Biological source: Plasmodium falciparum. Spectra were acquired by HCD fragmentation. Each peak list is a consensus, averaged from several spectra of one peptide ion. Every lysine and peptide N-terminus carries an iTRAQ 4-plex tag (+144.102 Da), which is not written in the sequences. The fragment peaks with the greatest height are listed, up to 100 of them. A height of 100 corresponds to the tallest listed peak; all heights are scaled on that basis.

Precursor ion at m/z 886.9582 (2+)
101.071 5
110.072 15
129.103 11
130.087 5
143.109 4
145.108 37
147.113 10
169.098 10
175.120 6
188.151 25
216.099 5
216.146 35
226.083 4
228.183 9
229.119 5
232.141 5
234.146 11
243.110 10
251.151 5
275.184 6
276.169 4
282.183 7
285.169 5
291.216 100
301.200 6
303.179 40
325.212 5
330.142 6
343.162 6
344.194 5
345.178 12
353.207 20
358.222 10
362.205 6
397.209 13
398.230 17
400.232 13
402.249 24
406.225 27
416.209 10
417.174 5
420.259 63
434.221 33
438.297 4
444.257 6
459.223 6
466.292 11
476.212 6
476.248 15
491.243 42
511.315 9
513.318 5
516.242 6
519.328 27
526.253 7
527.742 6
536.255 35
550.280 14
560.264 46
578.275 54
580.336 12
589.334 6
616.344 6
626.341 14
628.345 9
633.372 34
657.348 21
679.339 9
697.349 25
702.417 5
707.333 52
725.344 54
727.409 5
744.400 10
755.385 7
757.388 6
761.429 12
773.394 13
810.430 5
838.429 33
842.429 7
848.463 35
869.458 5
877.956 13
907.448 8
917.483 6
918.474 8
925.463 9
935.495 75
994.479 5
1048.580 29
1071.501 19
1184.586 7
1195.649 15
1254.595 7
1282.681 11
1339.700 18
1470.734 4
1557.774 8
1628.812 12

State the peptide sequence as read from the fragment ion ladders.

Precursor m/z 886.9582 at 2+ works out to 1771.902 Da neutral mass.

y ions: C-terminus first, starting mass water plus a proton (19.018):
y1 291.216: +272.198 = K(+144.10)
y2 420.259: +129.043 = E
y3 519.328: +99.069 = V
y4 633.372: +114.044 = N
y5 761.429: +128.057 = Q
y6 848.463: +87.034 = S
y7 935.495: +87.032 = S
y8 1048.580: +113.085 = L/I
y9 1195.649: +147.069 = F
y10 1282.681: +87.032 = S
y11 1339.700: +57.019 = G
y12 1470.734: +131.034 = M
y13 1557.774: +87.040 = S
What is left from the last y ion to MH+: 215.14 = A with the terminal +144.10

b ladder, starting at 1.007 for a proton, read from the N-terminus:
b1 216.146: +215.139 = A with the terminal +144.10
b2 303.179: +87.033 = S
b3 434.221: +131.042 = M
b4 491.243: +57.022 = G
b5 578.275: +87.032 = S
b6 725.344: +147.069 = F
b7 838.429: +113.085 = L/I
b8 925.463: +87.034 = S
b? 1254.595: +329.132 = an open gap
Taking water and the last b ion from MH+ leaves 500.30 = an open gap

The matching peptide is ASMGSFISSQNVEK; 1771.902 Da is its calculated mass. The mass differences alone cannot distinguish L from I.

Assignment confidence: firm, 99%
Peaks accounted for: Q immonium (101.071) | tag ion (145.108) | a1+ (188.151) | internal-SQ (216.099) | b1+ (216.146) | internal-VE (229.119) | internal-QN (243.110) | a2+ (275.184) | b2-H2O+ (285.169) | y1+ (291.216) | b2+ (303.179) | internal-SQN (330.142) | internal-NVE (343.162) | y2-H2O+ (402.249) | a3+ (406.225) | b3-H2O+ (416.209) | internal-SSQN (417.174) | y2+ (420.259) | b3+ (434.221) | b4+ (491.243) | y3+ (519.328) | a5+ (550.280) | b5-H2O+ (560.264) | b5+ (578.275) | y4-NH3+ (616.344) | y4+ (633.372) | a6+ (697.349) | b6-H2O+ (707.333) | b6+ (725.344) | y5-NH3+ (744.400) | y5+ (761.429) | a7+ (810.430) | b7+ (838.429) | y6+ (848.463) | p-H2O++ (877.956) | b8-H2O+ (907.448) | y7-H2O+ (917.483) | y7-NH3+ (918.474) | b8+ (925.463) | y7+ (935.495) | b9-H2O+ (994.479) | y8+ (1048.580) | y9+ (1195.649) | b11+ (1254.595) | y10+ (1282.681) | y11+ (1339.700) | y12+ (1470.734) | y13+ (1557.774)